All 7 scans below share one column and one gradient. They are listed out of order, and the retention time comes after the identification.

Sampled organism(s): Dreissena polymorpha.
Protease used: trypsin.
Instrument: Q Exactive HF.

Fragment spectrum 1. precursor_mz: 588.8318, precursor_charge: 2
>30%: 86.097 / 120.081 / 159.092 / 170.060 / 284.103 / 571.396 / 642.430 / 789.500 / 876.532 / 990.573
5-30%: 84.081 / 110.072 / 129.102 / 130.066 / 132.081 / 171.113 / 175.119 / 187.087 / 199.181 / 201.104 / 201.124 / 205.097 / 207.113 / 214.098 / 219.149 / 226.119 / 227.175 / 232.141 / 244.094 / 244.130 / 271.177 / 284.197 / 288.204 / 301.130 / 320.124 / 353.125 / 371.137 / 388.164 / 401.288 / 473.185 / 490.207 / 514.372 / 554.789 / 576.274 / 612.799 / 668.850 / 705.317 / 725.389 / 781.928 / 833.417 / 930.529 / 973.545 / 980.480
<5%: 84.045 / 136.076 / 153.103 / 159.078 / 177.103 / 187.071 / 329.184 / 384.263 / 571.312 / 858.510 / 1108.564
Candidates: {"WNSFAGLLIR": 0.99}
Annotation:
- immonium L/I, 86.097
- immonium F, 120.081
- immonium W, 159.092
- GL internal, 171.113
- y1, 175.119
- LL-CO internal, 199.181
- LL internal, 227.175
- y2-NH3, 271.177
- b2-NH3, 284.103
- GLL internal, 284.197
- y2, 288.204
- b2, 301.130
- b3-NH3, 371.137
- y3-NH3, 384.263
- b3, 388.164
- y3, 401.288
- y4, 514.372
- y5, 571.396
- y6, 642.430
- y7, 789.500
- y8, 876.532
- y9-NH3, 973.545
- y9, 990.573
tR = 77.8 min

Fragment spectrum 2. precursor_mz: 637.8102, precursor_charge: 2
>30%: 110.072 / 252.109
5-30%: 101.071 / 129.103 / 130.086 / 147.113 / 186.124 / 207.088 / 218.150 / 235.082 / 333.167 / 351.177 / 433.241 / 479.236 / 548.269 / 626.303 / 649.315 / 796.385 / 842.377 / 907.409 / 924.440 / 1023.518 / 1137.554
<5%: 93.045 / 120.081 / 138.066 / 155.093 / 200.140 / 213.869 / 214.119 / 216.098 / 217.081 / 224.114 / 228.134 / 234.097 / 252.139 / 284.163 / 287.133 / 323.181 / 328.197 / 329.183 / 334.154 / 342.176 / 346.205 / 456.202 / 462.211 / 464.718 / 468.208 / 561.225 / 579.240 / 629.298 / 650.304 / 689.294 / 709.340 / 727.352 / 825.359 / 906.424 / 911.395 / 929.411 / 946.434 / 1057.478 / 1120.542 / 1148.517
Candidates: {"HNVQFTDSQAK": 0.99}
Annotation:
- immonium Q, 101.071
- immonium H, 110.072
- immonium F, 120.081
- y1-H2O, 129.103
- y1-NH3, 130.086
- y1, 147.113
- NV-CO internal, 186.124
- y2-H2O, 200.140
- NV internal, 214.119
- SQ internal, 216.098
- TD internal, 217.081
- y2, 218.150
- a2, 224.114
- VQ internal, 228.134
- b2-H2O, 234.097
- b2-NH3, 235.082
- b2, 252.109
- SQA internal, 287.133
- a3, 323.181
- y3-H2O, 328.197
- y3-NH3, 329.183
- b3-H2O, 333.167
- b3-NH3, 334.154
- NVQ internal, 342.176
- y3, 346.205
- b3, 351.177
- y4, 433.241
- b8-H2O(2+), 456.202
- b4-NH3, 462.211
- b4, 479.236
- y5, 548.269
- b5, 626.303
- parent-NH3(2+), 629.298
- y6, 649.315
- b6-H2O, 709.340
- b6, 727.352
- y7, 796.385
- b7-NH3, 825.359
- b7, 842.377
- y8-H2O, 906.424
- y8-NH3, 907.409
- b8-H2O, 911.395
- y8, 924.440
- b8, 929.411
- y9, 1023.518
- b9, 1057.478
- y10, 1137.554
tR = 18.4 min

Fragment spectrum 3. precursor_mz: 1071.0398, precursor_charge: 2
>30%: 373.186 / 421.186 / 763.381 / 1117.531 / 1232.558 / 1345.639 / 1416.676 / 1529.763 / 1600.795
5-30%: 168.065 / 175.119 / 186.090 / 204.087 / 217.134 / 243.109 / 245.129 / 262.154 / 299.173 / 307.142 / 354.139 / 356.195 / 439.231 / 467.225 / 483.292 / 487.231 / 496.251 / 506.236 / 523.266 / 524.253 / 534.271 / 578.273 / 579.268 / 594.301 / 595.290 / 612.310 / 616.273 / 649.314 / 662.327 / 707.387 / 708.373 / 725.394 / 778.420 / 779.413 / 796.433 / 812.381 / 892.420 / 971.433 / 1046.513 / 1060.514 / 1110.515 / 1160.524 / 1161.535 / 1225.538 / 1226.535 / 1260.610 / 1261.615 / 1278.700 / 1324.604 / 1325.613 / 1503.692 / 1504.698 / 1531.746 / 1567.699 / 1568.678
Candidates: {"GAGQGGLALAIDGPAETQINC[Carbamidomethyl]K": 0.99}
Annotation:
- b3, 186.090
- GQG internal, 243.109
- GGLA internal, 299.173
- y2, 307.142
- b5-NH3, 354.139
- QIN internal, 356.195
- y3, 421.186
- b7-H2O, 523.266
- b7-NH3, 524.253
- y4, 534.271
- b8-H2O, 594.301
- b8-NH3, 595.290
- b8, 612.310
- y5, 662.327
- b9-H2O, 707.387
- b9-NH3, 708.373
- b9, 725.394
- y6, 763.381
- b10-H2O, 778.420
- b10-NH3, 779.413
- b10, 796.433
- y7, 892.420
- y9, 1060.514
- y10, 1117.531
- y11, 1232.558
- y12, 1345.639
- y13, 1416.676
- y14, 1529.763
- y15, 1600.795
tR = 64.6 min

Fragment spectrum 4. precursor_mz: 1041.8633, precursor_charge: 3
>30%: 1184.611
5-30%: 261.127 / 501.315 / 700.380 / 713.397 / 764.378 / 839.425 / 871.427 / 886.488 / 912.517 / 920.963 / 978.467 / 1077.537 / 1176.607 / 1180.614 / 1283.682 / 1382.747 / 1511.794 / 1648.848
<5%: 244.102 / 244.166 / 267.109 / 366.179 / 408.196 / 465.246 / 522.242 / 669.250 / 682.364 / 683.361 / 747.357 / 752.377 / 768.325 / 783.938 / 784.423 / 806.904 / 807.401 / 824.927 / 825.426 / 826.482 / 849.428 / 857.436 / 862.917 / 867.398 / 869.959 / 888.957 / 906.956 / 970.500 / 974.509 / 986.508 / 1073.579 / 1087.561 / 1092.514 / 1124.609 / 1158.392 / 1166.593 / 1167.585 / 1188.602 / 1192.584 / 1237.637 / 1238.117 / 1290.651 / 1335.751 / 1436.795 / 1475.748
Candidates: {"LM[Oxidation]FNKNPLVDTWHEVVPTC[Carbamidomethyl]LPDVNLR": 0.99}
Annotation:
- b2, 261.127
- HE internal, 267.109
- HEV internal, 366.179
- b3, 408.196
- HEVV internal, 465.246
- y4, 501.315
- b4, 522.242
- y12-NH3(2+), 683.361
- b6-CH4SO, 700.380
- y6, 713.397
- b6-NH3, 747.357
- b6, 764.378
- b13(2+), 806.904
- b13(2+) 13C, 807.401
- y14(2+), 824.927
- y14(2+) 13C, 825.426
- y7, 826.482
- b14-NH3(2+), 862.917
- b14(2+), 871.427
- b15(2+), 920.963
- b16(2+), 970.500
- b8, 974.509
- y8, 986.508
- b9, 1073.579
- y9, 1087.561
- b10-CH4SO, 1124.609
- y10-H2O, 1166.593
- y10-NH3, 1167.585
- y20(2+), 1180.614
- y10, 1184.611
- b10, 1188.602
- y21(2+), 1237.637
- y11, 1283.682
- y12, 1382.747
- b12, 1475.748
- y13, 1511.794
- y14, 1648.848
tR = 78.2 min

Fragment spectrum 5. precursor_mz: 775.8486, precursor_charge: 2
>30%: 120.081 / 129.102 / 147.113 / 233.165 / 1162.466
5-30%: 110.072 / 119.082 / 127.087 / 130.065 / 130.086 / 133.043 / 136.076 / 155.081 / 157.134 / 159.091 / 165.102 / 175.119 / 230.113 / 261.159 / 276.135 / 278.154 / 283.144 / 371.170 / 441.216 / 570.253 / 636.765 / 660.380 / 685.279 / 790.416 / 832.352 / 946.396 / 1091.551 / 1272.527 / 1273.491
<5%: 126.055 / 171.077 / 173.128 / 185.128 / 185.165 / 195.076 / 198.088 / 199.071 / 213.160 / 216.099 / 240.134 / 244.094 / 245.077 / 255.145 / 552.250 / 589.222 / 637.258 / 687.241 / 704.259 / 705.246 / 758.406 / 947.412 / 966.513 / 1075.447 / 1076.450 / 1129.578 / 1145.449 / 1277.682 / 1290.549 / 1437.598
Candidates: {"IFQSENFDEYMK": 0.99}
Annotation:
- immonium F, 120.081
- y1-H2O, 129.102
- y1-NH3, 130.086
- immonium Y, 136.076
- y1, 147.113
- QS-H2O internal, 198.088
- QS internal, 216.099
- a2, 233.165
- EN internal, 244.094
- DE internal, 245.077
- b2, 261.159
- FQ internal, 276.135
- y2, 278.154
- y3, 441.216
- y4-H2O, 552.250
- y4, 570.253
- y10-H2O(2+), 636.765
- y10-NH3(2+), 637.258
- y5, 685.279
- y6, 832.352
- y7, 946.396
- y8, 1075.447
- y8 13C, 1076.450
- y9-NH3, 1145.449
- y9, 1162.466
- y10-H2O, 1272.527
- y10-NH3, 1273.491
- y10, 1290.549
- y11, 1437.598
tR = 63.6 min

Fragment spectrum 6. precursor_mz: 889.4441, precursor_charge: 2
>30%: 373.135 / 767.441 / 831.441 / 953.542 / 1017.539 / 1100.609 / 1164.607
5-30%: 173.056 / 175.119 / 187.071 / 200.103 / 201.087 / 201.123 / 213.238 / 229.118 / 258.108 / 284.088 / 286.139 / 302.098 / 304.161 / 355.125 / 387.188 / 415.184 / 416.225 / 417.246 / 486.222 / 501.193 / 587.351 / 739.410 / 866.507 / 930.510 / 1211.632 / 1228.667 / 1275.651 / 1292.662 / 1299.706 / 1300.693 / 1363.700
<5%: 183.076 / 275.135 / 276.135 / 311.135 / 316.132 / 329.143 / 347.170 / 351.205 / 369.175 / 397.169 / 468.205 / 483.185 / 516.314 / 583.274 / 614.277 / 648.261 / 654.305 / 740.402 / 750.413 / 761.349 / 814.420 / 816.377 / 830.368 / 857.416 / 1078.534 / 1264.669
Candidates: {"IDGEAQFSVPM[Oxidation]AVIER": 0.99}
Annotation:
- DG internal, 173.056
- y1, 175.119
- EA-H2O internal, 183.076
- GE internal, 187.071
- AQ internal, 200.103
- EA internal, 201.087
- a2, 201.123
- b2, 229.118
- GEA internal, 258.108
- QF internal, 276.135
- DGE-H2O internal, 284.088
- b3, 286.139
- DGE internal, 302.098
- y2, 304.161
- EAQ-H2O internal, 311.135
- PM[Oxidation]A internal, 316.132
- EAQ internal, 329.143
- AQF internal, 347.170
- DGEA internal, 373.135
- a4, 387.188
- b4-H2O, 397.169
- b4, 415.184
- y3, 417.246
- b5-H2O, 468.205
- b5, 486.222
- y4, 516.314
- y5, 587.351
- b6, 614.277
- b7, 761.349
- y7-CH4SO, 767.441
- y7-NH3, 814.420
- b8-H2O, 830.368
- y7, 831.441
- y8-CH4SO, 866.507
- y8, 930.510
- y9-CH4SO, 953.542
- y9, 1017.539
- y10-CH4SO, 1100.609
- y10, 1164.607
- y11-CH4SO, 1228.667
- y11-NH3, 1275.651
- y11, 1292.662
- y12-CH4SO, 1299.706
- y12, 1363.700
tR = 67.2 min

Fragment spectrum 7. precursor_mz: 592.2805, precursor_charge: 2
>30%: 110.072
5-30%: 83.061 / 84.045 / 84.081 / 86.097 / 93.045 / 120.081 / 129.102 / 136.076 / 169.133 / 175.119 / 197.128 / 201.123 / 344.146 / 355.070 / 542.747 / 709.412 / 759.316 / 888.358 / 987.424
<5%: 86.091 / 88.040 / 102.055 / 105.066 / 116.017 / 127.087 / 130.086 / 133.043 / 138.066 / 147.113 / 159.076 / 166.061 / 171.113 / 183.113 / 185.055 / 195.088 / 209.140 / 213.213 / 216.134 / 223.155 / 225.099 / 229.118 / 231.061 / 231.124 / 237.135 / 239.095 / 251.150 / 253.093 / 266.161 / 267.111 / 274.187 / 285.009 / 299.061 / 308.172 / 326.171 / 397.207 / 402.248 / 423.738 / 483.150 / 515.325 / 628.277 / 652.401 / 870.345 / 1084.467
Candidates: {"VPVEMC[Carbamidomethyl]ASYK": 0.99}
Annotation:
- immonium E-H2O, 84.045
- immonium K-NH3, 84.081
- immonium E, 102.055
- y1-H2O, 129.102
- y1-NH3, 130.086
- immonium C(cam), 133.043
- immonium Y, 136.076
- y1, 147.113
- a2, 169.133
- b2, 197.128
- PVE internal, 326.171
- y3, 397.207
- y9(2+), 542.747
- y5, 628.277
- y6, 759.316
- y7-H2O, 870.345
- y7, 888.358
- y8, 987.424
tR = 39.6 min